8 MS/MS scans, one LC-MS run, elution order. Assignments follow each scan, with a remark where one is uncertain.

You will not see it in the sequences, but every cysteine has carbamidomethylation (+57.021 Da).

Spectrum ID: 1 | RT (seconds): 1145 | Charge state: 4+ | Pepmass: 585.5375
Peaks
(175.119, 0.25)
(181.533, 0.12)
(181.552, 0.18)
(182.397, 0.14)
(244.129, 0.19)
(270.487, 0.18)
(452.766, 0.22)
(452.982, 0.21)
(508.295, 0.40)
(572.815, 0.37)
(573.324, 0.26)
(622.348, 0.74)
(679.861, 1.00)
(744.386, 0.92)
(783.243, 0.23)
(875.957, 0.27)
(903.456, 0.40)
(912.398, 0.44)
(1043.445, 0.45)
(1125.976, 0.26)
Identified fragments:
175.119	y1+
508.295	y8++
572.815	y9++
622.348	y10++
679.861	y11++
744.386	y12++
903.456	y15++
244.129	int DK
First choice: MDKSAGNFEDVEKPRPAYQR with an M+1 precursor [probable]
Molecular formula: C100H156N30O33S

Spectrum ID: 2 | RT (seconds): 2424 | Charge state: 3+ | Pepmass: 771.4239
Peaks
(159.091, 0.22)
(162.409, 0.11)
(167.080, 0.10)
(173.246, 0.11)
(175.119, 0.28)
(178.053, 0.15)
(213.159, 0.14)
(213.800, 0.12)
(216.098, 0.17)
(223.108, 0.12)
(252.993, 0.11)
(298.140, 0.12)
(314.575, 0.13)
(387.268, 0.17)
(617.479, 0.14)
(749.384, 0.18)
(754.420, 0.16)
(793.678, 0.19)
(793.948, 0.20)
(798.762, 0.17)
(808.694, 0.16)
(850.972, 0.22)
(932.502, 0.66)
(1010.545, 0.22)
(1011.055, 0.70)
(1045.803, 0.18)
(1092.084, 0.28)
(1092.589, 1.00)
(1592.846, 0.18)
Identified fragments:
175.119	y1+
387.268	y3+
793.948	y14++
850.972	y15++
932.502	y16++
1010.545	y18++
1092.084	y19++
1011.055	y18++ isotope
1092.589	y19++ isotope
First choice: KYGVYNPNRVFGVTTLDIVR with an M+1 precursor [probable]
Molecular formula: C106H167N29O29

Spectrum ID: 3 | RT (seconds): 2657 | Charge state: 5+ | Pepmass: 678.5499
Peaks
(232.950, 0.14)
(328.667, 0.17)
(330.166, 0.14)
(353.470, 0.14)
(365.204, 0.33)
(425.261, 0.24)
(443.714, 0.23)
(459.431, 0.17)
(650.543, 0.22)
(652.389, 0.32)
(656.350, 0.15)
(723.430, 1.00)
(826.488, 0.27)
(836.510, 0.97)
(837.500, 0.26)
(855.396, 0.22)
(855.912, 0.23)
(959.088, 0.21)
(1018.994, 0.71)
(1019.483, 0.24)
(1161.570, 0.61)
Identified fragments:
425.261	y3+
652.389	y5+
723.430	y6+
836.510	y7+
365.204	b3+
328.667	b5++
443.714	b7++
855.396	b15++
1018.994	b18++
1161.570	b21++
First choice: RAHYQTELETQGHGTVLDIDGMVIAQVLHR with an M+1 precursor [probable]
Molecular formula: C146H235N45O46S

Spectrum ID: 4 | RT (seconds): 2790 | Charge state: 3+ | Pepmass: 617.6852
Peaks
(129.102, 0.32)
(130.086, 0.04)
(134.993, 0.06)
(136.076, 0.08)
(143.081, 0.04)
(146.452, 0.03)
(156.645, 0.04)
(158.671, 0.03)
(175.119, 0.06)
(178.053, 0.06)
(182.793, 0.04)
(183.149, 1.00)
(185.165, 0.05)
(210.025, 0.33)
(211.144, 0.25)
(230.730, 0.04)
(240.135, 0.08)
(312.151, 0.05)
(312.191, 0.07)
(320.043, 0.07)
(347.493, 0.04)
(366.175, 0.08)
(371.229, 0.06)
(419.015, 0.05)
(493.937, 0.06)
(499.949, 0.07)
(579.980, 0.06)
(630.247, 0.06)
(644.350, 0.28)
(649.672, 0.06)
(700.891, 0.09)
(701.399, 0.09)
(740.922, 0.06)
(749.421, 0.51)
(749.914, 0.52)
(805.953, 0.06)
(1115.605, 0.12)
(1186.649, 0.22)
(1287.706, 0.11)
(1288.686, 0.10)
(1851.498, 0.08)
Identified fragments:
1115.605	y9+
1186.649	y10+
1287.706	y11+
644.350	y11++
700.891	y12++
749.421	y13++
805.953	y14++
143.081	b2+
240.135	b3+
129.102	y1-H2O+
130.086	y1-NH3+
371.229	y3-NH3+
1288.686	b13-H2O+
312.191	int PLT
701.399	y12++ isotope
First choice: AAPLPLTAAEEELRQIK with an M+1 precursor [probable]
Molecular formula: C82H140N22O26

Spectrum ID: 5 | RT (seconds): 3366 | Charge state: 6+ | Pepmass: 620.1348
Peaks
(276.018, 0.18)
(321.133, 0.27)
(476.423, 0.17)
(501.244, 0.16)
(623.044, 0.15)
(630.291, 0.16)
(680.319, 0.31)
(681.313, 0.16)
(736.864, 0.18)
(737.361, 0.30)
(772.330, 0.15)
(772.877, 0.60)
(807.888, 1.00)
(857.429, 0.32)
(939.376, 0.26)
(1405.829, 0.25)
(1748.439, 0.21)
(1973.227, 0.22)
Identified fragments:
680.319	y11++
736.864	y12++
807.888	y14++
857.429	y15++
939.376	b9+
772.330	b14++
737.361	y12++ isotope
First choice: ALDHNGDSEVDFNEFVVLVAALTCACHDRSPKK with an M+1 precursor [possible]

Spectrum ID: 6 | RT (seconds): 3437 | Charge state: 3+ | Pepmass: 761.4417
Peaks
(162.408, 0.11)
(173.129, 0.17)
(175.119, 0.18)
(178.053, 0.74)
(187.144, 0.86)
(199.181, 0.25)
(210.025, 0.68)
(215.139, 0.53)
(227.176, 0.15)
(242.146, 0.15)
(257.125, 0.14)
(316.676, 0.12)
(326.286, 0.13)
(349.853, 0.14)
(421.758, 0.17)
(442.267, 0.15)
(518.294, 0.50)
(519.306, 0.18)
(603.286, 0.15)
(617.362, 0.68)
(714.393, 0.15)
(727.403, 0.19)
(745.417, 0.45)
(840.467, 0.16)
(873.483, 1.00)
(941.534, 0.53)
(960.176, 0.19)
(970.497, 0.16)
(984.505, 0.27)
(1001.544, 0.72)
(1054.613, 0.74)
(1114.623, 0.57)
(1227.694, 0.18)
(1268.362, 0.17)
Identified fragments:
175.119	y1+
518.294	y4+
617.362	y5+
745.417	y6+
873.483	y7+
1001.544	y8+
1114.623	y9+
1227.694	y10+
215.139	b2+
714.393	b6+
941.534	b8+
1054.613	b9+
727.403	y6-H2O+
984.505	y8-NH3+
840.467	y14-NH3++
519.306	b9-NH3++
187.144	a2+
199.181	int LL-CO
227.176	int LL
257.125	int QQ
442.267	int QVTL
First choice: TLLEKELNILLQQQVTLER with an M+1 precursor [confident]
Molecular formula: C101H177N27O32

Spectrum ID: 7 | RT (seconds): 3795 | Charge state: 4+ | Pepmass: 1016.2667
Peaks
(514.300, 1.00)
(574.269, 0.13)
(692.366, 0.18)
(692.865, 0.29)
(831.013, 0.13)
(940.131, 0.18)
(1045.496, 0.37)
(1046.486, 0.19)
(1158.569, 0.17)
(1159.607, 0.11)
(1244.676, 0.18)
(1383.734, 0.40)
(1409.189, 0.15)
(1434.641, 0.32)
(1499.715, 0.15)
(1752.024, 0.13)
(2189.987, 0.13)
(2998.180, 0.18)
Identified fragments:
514.300	y4+
1045.496	y8+
1158.569	y9+
1383.734	y11+
692.366	y11++
1409.189	y23++
692.865	y11++ isotope
First choice: GIAITTIKQGMEPPTFTGWFQAWDPKLWETDPLER with an M+2 precursor [possible]

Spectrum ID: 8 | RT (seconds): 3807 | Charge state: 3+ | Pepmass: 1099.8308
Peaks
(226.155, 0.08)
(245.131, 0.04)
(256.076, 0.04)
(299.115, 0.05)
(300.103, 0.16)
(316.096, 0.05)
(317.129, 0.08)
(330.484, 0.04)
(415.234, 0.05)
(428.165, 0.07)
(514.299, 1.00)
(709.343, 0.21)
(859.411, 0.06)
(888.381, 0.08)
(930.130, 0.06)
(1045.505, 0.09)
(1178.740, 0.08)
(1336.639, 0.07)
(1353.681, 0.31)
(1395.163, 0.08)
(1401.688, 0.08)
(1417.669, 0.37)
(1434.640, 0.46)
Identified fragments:
514.299	y4+
859.411	y7+
1045.505	y8+
1417.669	y11+
709.343	y11++
317.129	b3+
888.381	b8+
1353.681	y11-CH4SO+
299.115	b3-H2O+
300.103	b3-NH3+
428.165	b4-H2O+
226.155	int PK
First choice: QGMEPPTFTGWFQAWDPKM(+15.99)WETDPLER with an M+1 precursor [possible]

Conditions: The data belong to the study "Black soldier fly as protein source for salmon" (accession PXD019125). The sample material stems from Salmo salar. The study tested how diets with graded levels of black soldier fly larvae meal or paste, replacing part of the protein of a fishmeal and plant protein control diet, affect gut health, immune response and the skin mucus proteome of pre-smolt Atlantic salmon. Seven diets (two controls, three larvae meal levels, two larvae paste levels) were fed to triplicate tanks for seven weeks, and skin mucus from three fish per diet was analysed by label-free proteomics. Sample details: material: skin mucus; time: 7 weeks of feeding. Enzyme: trypsin. MS2 spectra: HCD, acquired on Q Exactive.